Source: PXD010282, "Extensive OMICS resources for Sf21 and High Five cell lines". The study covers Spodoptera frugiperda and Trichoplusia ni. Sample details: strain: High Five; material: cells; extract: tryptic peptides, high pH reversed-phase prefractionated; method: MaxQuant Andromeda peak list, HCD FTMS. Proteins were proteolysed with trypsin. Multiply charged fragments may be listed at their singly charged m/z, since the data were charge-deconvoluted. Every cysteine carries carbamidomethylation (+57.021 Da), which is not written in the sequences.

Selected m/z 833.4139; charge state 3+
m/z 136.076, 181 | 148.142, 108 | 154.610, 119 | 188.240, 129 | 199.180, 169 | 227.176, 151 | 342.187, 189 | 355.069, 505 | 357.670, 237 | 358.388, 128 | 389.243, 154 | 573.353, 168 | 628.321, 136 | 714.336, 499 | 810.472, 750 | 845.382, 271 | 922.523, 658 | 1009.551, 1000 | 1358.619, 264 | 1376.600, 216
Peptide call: RGQPM(ox)QMLDSDTISSYVAIIEK
Est. probability: 0.90
Modifications: oxidation on M5; Precursor mass error: +0.2 ppm; Backbone bonds with an ion: 8 of 21; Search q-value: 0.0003; Organism: Trichoplusia ni; Order taken from the database: R1-Q3, P4-Q6, L8-T12, S15-V17, A18-I19, I20-K22
Identified fragments: 136.076 [Imm-Y], 199.180 [int II-CO], 227.176 [int II], 342.187 [b3], 357.670 [b6(2+)], 389.243 [y3], 573.353 [y5], 714.336 [b6], 845.382 [b7], 922.523 [y8], 1009.551 [y9], 1376.600 [b12]